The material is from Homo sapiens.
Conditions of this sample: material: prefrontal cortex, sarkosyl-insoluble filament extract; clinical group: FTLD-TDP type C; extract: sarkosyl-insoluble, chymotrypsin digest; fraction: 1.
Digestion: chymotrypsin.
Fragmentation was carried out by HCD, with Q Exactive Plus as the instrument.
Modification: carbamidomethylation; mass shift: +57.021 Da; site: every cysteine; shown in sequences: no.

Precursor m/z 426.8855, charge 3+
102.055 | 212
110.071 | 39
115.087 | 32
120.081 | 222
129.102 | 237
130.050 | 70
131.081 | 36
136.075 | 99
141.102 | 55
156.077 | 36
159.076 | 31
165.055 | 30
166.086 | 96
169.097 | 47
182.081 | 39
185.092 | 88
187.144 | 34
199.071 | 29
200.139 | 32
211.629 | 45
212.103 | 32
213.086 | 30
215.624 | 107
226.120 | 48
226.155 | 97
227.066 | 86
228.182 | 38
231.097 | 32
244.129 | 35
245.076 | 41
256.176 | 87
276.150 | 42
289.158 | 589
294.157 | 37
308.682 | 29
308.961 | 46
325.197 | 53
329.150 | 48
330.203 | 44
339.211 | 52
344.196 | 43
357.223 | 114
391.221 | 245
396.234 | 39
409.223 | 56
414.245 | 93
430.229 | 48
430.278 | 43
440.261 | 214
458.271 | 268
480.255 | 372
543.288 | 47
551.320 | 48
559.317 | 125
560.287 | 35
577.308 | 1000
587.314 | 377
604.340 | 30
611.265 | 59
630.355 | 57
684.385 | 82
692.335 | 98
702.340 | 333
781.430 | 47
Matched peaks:
166.086 y1
409.223 y3
480.255 y4
577.308 y5
289.158 y5 2+
692.335 y6
256.176 b2
357.223 b3
458.271 b4
587.314 b5
294.157 b5 2+
702.340 b6
560.287 y5-NH3
120.081 b2-NH3 2+
339.211 b3-H2O
440.261 b4-H2O
228.182 a2
430.278 a4
559.317 a5
141.102 PA-CO internal
169.097 PA internal
185.092 DP-CO internal
213.086 DP internal
227.066 ED-H2O internal
231.097 TE internal
245.076 ED internal
325.197 PAR internal
102.055 imm. E
Potential peptides:
- RVTTEDPARSF (confidence 0.99)
Bond coverage: 8 of 10
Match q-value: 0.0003
Protein match: Pyruvate carboxylase, mitochondrial (PC, P11498)
Position in protein: 377-387
Organism: Homo sapiens
Precursor neutral mass: 1277.635 Da
Residues whose order the peaks leave open: R1-V2, R9-S10